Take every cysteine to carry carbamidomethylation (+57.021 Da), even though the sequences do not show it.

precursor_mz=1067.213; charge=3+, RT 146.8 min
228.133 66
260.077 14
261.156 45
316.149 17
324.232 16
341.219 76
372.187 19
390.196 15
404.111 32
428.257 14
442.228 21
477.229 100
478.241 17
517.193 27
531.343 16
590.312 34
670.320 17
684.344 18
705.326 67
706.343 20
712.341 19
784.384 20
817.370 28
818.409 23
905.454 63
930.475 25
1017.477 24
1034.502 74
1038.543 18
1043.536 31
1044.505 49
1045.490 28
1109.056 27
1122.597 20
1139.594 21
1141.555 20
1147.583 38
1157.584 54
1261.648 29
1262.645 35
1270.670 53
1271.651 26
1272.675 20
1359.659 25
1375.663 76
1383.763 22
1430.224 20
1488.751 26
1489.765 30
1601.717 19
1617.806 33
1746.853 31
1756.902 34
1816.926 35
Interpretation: NLLSSWDEVILIAEQLNNLESLDLSENK
Match confidence: 99%
Chemical formula: C140H227N35O50
Theoretical neutral mass: 3198.6296 Da
Intensity explained: 63%
Bond coverage: 18 of 27
Source protein: Tubulin-specific chaperone E (Tbce, A0A8C2MZP0)
Precursor neutral mass: 3198.617 Da
Order not shown by the fragments: N1-L2, S5-V9, A13-Q15, L22-D23, N27-K28
Fragment assignments:
  228.133 b2
  261.156 y2
  316.149 int SLD
  341.219 b3
  372.187 y3-18
  390.196 y3
  428.257 b4
  442.228 int IAEQ
  477.229 y4
  590.312 y5
  684.344 b6-17
  818.409 y7
  905.454 y8
  1017.477 y9-17
  1034.502 y9
  1044.505 b9
  1139.594 b10-18
  1147.583 y10
  1157.584 b10
  1261.648 y11
  1262.645 y11 iso1
  1270.670 b11
  1375.663 y12
  1383.763 b12
  1430.224 y25(2+)
  1488.751 y13
  1489.765 y13 iso1
  1816.926 y16

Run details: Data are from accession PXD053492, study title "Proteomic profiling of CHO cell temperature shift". Species: Cricetulus griseus. Sample conditions: strain: CHO-K1 (monoclonal antibody producing); material: cells; medium: SFM-II; treatment: temperature shift to 31 °C. Protein digestion was performed with trypsin. For these measurements the instrument was Orbitrap Eclipse and fragmentation was done by HCD.